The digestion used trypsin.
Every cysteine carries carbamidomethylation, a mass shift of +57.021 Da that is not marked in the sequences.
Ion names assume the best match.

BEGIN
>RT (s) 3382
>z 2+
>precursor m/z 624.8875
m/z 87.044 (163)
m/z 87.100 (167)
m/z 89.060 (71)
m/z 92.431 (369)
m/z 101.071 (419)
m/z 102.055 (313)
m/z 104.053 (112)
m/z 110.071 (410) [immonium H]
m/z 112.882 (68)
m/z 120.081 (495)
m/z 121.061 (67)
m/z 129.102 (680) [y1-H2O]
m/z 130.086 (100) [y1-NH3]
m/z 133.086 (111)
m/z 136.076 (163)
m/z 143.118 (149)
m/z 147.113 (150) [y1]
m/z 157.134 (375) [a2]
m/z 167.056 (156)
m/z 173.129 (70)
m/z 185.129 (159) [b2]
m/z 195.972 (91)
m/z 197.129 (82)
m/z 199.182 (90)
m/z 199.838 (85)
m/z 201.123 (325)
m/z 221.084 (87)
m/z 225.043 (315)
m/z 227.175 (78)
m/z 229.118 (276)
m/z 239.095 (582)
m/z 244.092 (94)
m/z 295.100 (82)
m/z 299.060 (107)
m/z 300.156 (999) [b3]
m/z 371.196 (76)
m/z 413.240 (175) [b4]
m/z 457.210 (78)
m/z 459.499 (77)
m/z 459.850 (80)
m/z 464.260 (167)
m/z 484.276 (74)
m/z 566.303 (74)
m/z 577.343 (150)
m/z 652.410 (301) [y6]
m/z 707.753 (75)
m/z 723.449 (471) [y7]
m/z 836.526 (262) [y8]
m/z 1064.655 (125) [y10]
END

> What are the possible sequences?
IADLIAAALHLK
ID confidence: almost certain, 99%
Other possibilities: n/a

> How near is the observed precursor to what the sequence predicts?
Calculation gives m/z 624.8874, hence an error of +0.2 ppm.

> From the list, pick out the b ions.
b2, b3 and b4.